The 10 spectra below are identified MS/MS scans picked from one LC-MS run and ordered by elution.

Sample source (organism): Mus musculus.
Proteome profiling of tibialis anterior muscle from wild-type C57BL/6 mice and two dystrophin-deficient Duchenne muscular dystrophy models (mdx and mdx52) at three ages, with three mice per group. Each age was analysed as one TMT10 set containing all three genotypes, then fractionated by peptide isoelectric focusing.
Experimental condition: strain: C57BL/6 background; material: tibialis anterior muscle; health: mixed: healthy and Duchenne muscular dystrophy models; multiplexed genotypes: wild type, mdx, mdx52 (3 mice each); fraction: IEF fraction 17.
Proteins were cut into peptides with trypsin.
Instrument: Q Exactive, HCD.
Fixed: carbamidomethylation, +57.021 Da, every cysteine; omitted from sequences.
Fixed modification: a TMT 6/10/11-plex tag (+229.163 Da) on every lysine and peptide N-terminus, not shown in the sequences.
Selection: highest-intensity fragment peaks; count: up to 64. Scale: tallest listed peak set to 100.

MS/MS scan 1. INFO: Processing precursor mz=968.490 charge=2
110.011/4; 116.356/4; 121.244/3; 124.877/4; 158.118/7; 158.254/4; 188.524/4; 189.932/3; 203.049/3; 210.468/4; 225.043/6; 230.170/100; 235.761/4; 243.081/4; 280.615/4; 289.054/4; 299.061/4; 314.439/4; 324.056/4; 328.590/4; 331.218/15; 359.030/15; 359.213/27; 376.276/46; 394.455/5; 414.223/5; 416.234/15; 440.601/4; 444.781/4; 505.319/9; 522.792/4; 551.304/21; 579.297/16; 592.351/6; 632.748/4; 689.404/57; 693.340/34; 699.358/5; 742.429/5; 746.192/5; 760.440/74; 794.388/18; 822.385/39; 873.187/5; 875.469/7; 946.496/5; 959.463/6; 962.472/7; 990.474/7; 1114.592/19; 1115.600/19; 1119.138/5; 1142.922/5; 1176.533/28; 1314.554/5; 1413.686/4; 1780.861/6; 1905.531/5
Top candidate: EGYNEPAADAPSEK
Reliability: very strong, 99%
Runners-up: nothing close
Formula: C78[13C]8H132N18[15N]2O30 | Calculated mass: 1934.9627 Da | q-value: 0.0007 | Source protein: E3 ubiquitin-protein ligase UBR3 (Ubr3, Q5U430) | Measured neutral mass: 1934.965 Da
Assigned peaks: 230.170 = whole tag, 760.440 = y5, 689.404 = y4, 376.276 = y1, 822.385 = b5, 693.340 = b4, 1176.533 = b9, 359.213 = b1, 551.304 = a3, 1115.600 = y9 isotope, 1114.592 = y9, 794.388 = a5, 579.297 = b3, 416.234 = b2, 331.218 = a1, 505.319 = y2, 875.469 = y6, 990.474 = b7, 592.351 = y3, 742.429 = y5-H2O, 946.496 = y7

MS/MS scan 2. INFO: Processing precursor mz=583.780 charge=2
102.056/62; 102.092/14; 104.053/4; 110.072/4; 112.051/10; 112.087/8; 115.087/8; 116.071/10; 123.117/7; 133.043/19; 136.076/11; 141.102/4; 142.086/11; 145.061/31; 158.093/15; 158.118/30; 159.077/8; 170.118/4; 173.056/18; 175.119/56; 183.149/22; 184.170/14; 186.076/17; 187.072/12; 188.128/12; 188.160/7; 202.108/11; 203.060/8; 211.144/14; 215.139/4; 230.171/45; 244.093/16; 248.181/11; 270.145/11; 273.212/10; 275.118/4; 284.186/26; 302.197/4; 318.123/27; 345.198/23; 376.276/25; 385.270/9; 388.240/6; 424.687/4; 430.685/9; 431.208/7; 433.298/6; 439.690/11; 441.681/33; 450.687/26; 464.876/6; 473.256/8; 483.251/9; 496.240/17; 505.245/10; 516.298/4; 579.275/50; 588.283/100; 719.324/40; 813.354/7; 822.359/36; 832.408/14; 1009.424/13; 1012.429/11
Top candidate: DAGDMLCR
Reliability: very strong, 99%
Runners-up: nothing close
Formula: C43[13C]4H80N13[15N]O16S2 | Calculated mass: 1165.5423 Da | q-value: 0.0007 | Source protein: Antigen peptide transporter 1 (Tap1, P21958) | Measured neutral mass: 1165.545 Da
Assigned peaks: 588.283 = b4, 175.119 = y1, 579.275 = y4, 230.171 = whole tag, 719.324 = b5, 822.359 = y7, 318.123 = y2-NH3, 345.198 = b1, 133.043 = Imm-C(cam), 244.093 = internal AGD, 158.093 = y1-NH3, 832.408 = b6, 112.087 = Imm-R-NH3, 473.256 = b3, 431.208 = y3-NH3, 388.240 = a2, 104.053 = Imm-M

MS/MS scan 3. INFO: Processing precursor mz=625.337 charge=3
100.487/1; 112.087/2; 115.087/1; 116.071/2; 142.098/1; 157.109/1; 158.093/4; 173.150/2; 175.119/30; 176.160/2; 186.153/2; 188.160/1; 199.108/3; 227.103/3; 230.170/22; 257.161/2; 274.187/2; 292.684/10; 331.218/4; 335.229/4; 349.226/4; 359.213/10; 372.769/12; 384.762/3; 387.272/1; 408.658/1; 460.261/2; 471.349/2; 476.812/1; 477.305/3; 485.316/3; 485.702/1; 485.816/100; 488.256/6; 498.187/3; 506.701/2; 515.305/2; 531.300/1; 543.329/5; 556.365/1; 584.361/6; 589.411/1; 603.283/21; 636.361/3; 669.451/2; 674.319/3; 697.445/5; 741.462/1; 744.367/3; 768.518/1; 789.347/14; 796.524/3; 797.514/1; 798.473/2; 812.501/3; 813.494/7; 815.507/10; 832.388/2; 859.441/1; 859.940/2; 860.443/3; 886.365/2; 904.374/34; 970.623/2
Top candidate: EEDADDPEKIVR
Reliability: very strong, 99%
Runners-up: nothing close
Formula: C74[13C]8H134N18[15N]2O29 | Calculated mass: 1872.9835 Da | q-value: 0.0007 | Source protein: Ryanodine receptor 1 (Ryr1, E9PZQ0) | Measured neutral mass: 1872.989 Da
Assigned peaks: 485.816 = y6 2+, 904.374 = b6, 175.119 = y1, 230.170 = whole tag, 603.283 = b3, 789.347 = b5, 372.769 = y4 2+, 359.213 = b1, 584.361 = internal PEK, 488.256 = b2, 697.445 = internal PEKI, 543.329 = y7 2+, 331.218 = a1, 158.093 = y1-NH3, 674.319 = b4, 227.103 = internal PE, 477.305 = y6-NH3 2+, 199.108 = internal PE-CO, 636.361 = y9 2+, 744.367 = b9 2+, 460.261 = a2, 970.623 = y6, 112.087 = Imm-R-NH3, 274.187 = y2, 257.161 = y2-NH3, 886.365 = b6-H2O, 471.349 = internal KI, 476.812 = y6-H2O 2+, 387.272 = y3, 157.109 = y1-H2O

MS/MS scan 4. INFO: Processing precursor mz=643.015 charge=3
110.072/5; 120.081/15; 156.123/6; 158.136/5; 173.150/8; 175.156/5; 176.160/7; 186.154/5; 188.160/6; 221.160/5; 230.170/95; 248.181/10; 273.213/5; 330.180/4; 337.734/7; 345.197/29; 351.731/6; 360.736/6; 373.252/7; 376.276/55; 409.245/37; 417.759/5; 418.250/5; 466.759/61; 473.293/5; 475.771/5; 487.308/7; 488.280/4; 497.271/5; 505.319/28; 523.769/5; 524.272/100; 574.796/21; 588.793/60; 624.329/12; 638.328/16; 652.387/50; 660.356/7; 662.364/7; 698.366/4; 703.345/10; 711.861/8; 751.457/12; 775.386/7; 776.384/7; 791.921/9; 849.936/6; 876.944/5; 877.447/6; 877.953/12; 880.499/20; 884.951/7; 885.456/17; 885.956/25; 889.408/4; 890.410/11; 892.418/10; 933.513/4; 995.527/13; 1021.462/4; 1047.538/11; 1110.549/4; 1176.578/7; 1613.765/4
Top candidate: DKDDDEVFEK
Reliability: very strong, 99%
Runners-up: nothing close
Formula: C76[13C]12H138N15[15N]3O29 | Calculated mass: 1926.0191 Da | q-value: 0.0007 | Source protein: Eukaryotic translation initiation factor 4 gamma 1 (Eif4g1, Q6NZJ6) | Measured neutral mass: 1926.023 Da
Assigned peaks: 524.272 = b5 2+, 230.170 = whole tag, 466.759 = b4 2+, 588.793 = b6 2+, 376.276 = y1, 652.387 = y3, 409.245 = b3 2+, 345.197 = b1, 505.319 = y2, 880.499 = y5, 638.328 = b7 2+, 120.081 = Imm-F, 995.527 = y6, 751.457 = y4, 1047.538 = b5, 703.345 = b8-NH3 2+, 791.921 = y9 2+, 711.861 = b8 2+, 1176.578 = b6, 776.384 = b9 2+, 487.308 = y2-H2O, 351.731 = b2 2+, 473.293 = internal KD, 1110.549 = y7

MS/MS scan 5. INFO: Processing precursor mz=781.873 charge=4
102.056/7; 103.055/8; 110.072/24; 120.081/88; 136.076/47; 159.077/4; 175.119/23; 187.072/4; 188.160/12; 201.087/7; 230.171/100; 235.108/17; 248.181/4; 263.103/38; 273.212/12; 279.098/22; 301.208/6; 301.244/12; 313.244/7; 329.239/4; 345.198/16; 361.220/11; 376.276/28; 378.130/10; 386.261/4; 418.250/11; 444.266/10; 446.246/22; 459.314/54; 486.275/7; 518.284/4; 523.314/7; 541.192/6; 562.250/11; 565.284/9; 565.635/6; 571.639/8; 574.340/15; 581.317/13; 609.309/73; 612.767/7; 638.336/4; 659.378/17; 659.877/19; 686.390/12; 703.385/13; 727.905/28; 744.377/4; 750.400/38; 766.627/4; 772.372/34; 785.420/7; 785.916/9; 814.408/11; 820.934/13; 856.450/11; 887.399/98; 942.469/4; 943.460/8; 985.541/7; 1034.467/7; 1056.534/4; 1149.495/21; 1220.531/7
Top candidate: DTYYDFDAEAADHKQEEDM(+15.99)K
Reliability: very strong, 99%
Runners-up: nothing close
Formula: C127[13C]12H205N28[15N]3O48S | Calculated mass: 3123.4588 Da | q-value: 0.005 | Measured neutral mass: 3123.463 Da
Assigned peaks: 230.171 = whole tag, 887.399 = b5, 120.081 = Imm-F, 609.309 = b3, 459.314 = y2-CH4SO, 136.076 = Imm-Y, 263.103 = internal DF, 772.372 = b4, 376.276 = y1, 110.072 = Imm-H, 446.246 = b2, 279.098 = internal YD, 1149.495 = b7, 235.108 = internal DF-CO, 345.198 = b1, 574.340 = y3-CH4SO, 703.385 = y4-CH4SO, 581.317 = a3, 418.250 = a2, 378.130 = internal DFD, 102.056 = Imm-E, 1220.531 = b8, 201.087 = internal AE, 523.314 = y2, 1034.467 = b6, 541.192 = internal YDFD, 744.377 = a4, 638.336 = y3, 159.077 = internal DA-CO, 187.072 = internal DA

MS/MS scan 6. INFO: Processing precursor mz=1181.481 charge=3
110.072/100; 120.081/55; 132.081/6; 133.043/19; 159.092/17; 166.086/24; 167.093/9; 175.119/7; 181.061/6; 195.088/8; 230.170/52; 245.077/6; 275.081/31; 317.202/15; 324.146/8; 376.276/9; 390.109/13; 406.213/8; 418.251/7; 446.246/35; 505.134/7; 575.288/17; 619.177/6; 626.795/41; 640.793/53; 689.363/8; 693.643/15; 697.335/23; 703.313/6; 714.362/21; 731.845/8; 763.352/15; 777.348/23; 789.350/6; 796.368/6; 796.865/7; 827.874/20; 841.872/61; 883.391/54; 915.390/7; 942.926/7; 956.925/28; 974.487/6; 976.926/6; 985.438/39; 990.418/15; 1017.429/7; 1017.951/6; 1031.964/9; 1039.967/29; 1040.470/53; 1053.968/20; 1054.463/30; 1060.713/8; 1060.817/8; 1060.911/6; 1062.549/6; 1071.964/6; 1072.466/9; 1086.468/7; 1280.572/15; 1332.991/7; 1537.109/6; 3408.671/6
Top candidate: SEERPYCEICEM(+15.99)FGHWATNCNDDETF
Reliability: strong, 90%
Runners-up: nothing close
Formula: C146[13C]4H213N38[15N]O53S4 | Calculated mass: 3541.4158 Da | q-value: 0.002 | Source protein: CAP-Gly domain-containing linker protein 1 (Clip1, Q922J3) | Measured neutral mass: 3541.421 Da
Assigned peaks: 110.072 = Imm-H, 841.872 = b11 2+, 120.081 = Imm-F, 640.793 = b8 2+, 230.170 = whole tag, 446.246 = b2, 275.081 = internal NC, 166.086 = y1, 697.335 = b9 2+, 777.348 = b10 2+, 714.362 = b4-NH3, 133.043 = Imm-C(cam), 159.092 = Imm-W, 575.288 = b3, 317.202 = b1, 1280.572 = b8, 390.109 = internal CND, 167.093 = internal GH-CO, 324.146 = internal HW, 406.213 = b5-NH3 2+, 195.088 = internal GH, 505.134 = internal CNDD, 418.251 = a2, 1017.429 = b14 2+, 915.390 = b12 2+, 245.077 = internal DE, 974.487 = b6-NH3

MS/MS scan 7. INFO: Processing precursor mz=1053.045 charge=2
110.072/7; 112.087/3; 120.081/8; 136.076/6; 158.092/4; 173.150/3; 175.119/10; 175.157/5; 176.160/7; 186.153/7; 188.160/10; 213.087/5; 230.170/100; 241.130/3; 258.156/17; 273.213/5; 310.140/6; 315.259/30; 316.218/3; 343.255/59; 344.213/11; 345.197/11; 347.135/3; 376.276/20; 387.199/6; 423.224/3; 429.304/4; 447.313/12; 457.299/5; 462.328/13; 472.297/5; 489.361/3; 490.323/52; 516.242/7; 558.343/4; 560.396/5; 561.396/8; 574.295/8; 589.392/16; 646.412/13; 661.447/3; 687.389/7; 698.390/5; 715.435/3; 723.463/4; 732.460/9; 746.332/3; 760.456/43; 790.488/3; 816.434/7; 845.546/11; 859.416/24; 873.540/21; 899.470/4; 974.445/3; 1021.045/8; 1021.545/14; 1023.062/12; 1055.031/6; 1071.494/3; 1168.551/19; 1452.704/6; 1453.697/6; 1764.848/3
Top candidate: LFVGNLPPDITEEEM(+15.99)R
Reliability: strong, 90%
Runners-up: nothing close
Formula: C90[13C]4H150N21[15N]O30S | Calculated mass: 2104.0713 Da | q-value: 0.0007 | Source protein: Non-POU domain-containing octamer-binding protein (Nono, Q99K48) | Measured neutral mass: 2104.075 Da
Assigned peaks: 230.170 = whole tag, 343.255 = b1, 490.323 = b2, 760.456 = b5, 315.259 = a1, 859.416 = y7-CH4SO, 873.540 = b6, 1168.551 = y10-CH4SO, 258.156 = y2-CH4SO, 589.392 = b3, 1021.545 = p-CH4SO 2+ isotope, 462.328 = a2, 646.412 = b4, 845.546 = a6, 175.119 = y1, 732.460 = a5, 1021.045 = p-CH4SO 2+, 561.396 = a3, 120.081 = Imm-F, 516.242 = y4-CH4SO, 310.140 = internal PPD, 1453.697 = y13-CH4SO isotope, 387.199 = y3-CH4SO, 1452.704 = y13-CH4SO, 158.092 = y1-NH3, 112.087 = Imm-R-NH3, 974.445 = y8-CH4SO, 423.224 = internal LPPD, 1071.494 = y9-CH4SO, 746.332 = y6-CH4SO

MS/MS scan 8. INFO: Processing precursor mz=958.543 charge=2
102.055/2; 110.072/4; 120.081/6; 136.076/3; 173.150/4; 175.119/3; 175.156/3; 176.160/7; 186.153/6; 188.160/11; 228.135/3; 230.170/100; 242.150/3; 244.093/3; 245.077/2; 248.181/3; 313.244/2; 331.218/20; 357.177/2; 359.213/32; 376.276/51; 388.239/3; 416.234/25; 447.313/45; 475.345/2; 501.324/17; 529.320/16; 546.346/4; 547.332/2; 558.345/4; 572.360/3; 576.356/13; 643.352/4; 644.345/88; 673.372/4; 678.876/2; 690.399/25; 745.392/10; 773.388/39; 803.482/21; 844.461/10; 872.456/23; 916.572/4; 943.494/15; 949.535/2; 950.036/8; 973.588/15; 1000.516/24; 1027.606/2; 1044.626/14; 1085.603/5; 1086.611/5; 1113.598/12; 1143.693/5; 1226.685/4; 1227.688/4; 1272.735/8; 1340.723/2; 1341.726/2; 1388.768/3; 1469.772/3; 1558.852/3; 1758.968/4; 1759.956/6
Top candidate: EGLDEVAGIINEAK
Reliability: very strong, 99%
Runners-up: nothing close
Formula: C78[13C]8H144N18[15N]2O28 | Calculated mass: 1915.0668 Da | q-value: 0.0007 | Source protein: Cytoskeleton-associated protein 5 (Ckap5, A2AGT5) | Measured neutral mass: 1915.071 Da
Assigned peaks: 230.170 = whole tag, 644.345 = b4, 376.276 = y1, 447.313 = y2, 773.388 = b5, 359.213 = b1, 690.399 = y4, 416.234 = b2, 1000.516 = b8, 872.456 = b6, 803.482 = y5, 331.218 = a1, 501.324 = a3, 529.320 = b3, 943.494 = b7, 973.588 = y7, 1044.626 = y8, 576.356 = y3, 1113.598 = b9, 745.392 = a5, 844.461 = a6, 1272.735 = y10, 950.036 = p-NH3 2+, 1086.611 = a9 isotope, 1085.603 = a9, 1143.693 = y9, 673.372 = y4-NH3, 1227.688 = b10 isotope, 558.345 = y3-H2O, 1226.685 = b10, 916.572 = y6, 244.093 = internal NE, 388.239 = a2, 1469.772 = b12, 228.135 = internal IN, 242.150 = internal AGI, 357.177 = internal INE, 1341.726 = b11 isotope, 102.055 = Imm-E, 245.077 = internal DE, 949.535 = p-H2O 2+, 1027.606 = y8-NH3, 1340.723 = b11

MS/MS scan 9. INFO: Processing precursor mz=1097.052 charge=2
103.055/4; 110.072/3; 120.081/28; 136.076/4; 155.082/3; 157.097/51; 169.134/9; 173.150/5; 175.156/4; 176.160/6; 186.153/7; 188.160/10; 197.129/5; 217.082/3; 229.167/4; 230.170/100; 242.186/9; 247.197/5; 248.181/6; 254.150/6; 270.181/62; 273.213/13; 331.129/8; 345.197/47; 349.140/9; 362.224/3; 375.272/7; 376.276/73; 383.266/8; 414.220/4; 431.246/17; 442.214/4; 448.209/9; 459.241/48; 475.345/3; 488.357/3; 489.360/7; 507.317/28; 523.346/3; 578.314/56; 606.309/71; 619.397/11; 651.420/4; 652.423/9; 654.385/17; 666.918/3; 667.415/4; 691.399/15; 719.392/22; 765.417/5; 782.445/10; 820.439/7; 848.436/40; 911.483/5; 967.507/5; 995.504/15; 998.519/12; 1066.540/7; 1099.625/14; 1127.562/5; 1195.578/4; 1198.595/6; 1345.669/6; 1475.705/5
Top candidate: DNFIEFAESEQFMK
Reliability: very strong, 99%
Runners-up: nothing close
Formula: C94[13C]8H151N19[15N]2O30S | Calculated mass: 2192.0866 Da | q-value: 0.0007 | Source protein: Kelch-like protein 31 (Klhl31, Q8BWA5) | Measured neutral mass: 2192.089 Da
Assigned peaks: 230.170 = whole tag, 376.276 = y1, 606.309 = b3, 578.314 = a3, 459.241 = b2, 345.197 = b1, 848.436 = b5, 120.081 = Imm-F, 507.317 = y2, 719.392 = b4, 431.246 = a2, 654.385 = y3, 995.504 = b6, 691.399 = a4, 998.519 = y6, 782.445 = y4, 820.439 = a5, 1066.540 = b7, 1198.595 = y8, 1345.669 = y9, 765.417 = y4-NH3, 967.507 = a6, 1127.562 = y7, 911.483 = y5, 442.214 = b2-NH3, 1195.578 = b8, 217.082 = internal ES

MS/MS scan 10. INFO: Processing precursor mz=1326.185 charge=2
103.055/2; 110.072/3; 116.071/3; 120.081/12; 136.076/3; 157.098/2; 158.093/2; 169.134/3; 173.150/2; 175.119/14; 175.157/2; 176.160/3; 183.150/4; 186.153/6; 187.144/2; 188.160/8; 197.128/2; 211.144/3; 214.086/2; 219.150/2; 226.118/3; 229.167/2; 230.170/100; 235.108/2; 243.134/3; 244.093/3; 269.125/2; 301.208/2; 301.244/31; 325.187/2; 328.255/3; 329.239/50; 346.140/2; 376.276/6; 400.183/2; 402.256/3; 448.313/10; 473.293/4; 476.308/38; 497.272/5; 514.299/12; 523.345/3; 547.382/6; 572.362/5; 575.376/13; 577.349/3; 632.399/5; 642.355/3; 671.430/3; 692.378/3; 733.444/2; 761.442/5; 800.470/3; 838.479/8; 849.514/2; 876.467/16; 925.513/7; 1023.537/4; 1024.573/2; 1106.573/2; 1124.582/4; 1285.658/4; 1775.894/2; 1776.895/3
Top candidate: VFVGEDFTIECTVSPVQPLER
Reliability: very strong, 99%
Runners-up: nothing close
Formula: C116[13C]4H188N27[15N]O37S | Calculated mass: 2650.3515 Da | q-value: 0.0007 | Source protein: Intercellular adhesion molecule 2 (Icam2, P35330) | Measured neutral mass: 2650.355 Da
Assigned peaks: 230.170 = whole tag, 329.239 = b1, 476.308 = b2, 301.244 = a1, 876.467 = b6, 175.119 = y1, 575.376 = b3, 120.081 = Imm-F, 514.299 = y4, 448.313 = a2, 838.479 = y7, 925.513 = y8, 547.382 = a3, 632.399 = b4, 497.272 = y4-NH3, 761.442 = b5, 1023.537 = b7, 1124.582 = b8, 183.150 = internal PL-CO, 1285.658 = y11, 226.118 = internal QP, 243.134 = internal IE, 169.134 = internal PV-CO, 1776.895 = y15 isotope, 642.355 = y5, 211.144 = internal PL, 1024.573 = y9, 197.128 = internal PV, 325.187 = internal PVQ, 157.098 = internal VG, 158.093 = y1-NH3, 1775.894 = y15, 733.444 = a5, 1106.573 = b8-H2O